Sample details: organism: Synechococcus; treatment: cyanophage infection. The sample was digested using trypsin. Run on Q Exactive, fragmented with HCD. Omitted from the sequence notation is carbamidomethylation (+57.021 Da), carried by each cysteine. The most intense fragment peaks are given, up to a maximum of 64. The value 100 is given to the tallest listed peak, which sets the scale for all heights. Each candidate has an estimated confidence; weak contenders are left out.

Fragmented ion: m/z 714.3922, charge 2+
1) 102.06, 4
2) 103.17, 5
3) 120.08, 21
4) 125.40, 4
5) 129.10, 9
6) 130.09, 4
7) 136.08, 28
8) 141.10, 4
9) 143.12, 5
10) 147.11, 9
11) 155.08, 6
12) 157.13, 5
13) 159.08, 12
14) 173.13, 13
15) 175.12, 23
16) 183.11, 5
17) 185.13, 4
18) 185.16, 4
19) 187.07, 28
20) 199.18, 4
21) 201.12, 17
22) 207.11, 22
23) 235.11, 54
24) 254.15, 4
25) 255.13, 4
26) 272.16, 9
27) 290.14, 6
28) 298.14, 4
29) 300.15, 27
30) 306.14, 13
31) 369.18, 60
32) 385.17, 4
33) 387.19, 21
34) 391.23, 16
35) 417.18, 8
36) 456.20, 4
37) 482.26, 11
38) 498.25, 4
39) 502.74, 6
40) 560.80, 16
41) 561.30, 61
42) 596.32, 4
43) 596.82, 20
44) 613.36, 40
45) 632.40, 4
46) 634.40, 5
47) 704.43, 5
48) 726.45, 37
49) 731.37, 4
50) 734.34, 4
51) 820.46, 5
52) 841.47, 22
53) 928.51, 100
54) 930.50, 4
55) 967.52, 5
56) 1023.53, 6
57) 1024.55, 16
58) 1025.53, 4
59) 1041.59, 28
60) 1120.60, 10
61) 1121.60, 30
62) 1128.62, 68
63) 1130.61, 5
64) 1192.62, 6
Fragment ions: 157.13: AI-CO internal, 159.08: a2, 173.13: IS-CO internal, 175.12: y1, 183.11: IS-H2O internal, 185.13: AI internal, 187.07: b2, 201.12: IS internal, 272.16: a3, 290.14: y2, 300.15: b3, 369.18: b4-H2O, 387.19: b4, 482.26: b5-H2O, 613.36: y5, 726.45: y6, 841.47: y7, 928.51: y8, 1041.59: y9, 1128.62: y10
Proposed peptide: DAISISDLPLLDR, probability 99%
Molecular formula: C62H106N16O22 | Theoretical neutral mass: 1426.7668 Da | Mass error: +2.2 ppm | Explained intensity: 54% | Measured neutral mass: 1426.770 Da | Residues whose order the peaks leave open: D1-A2, P9-L11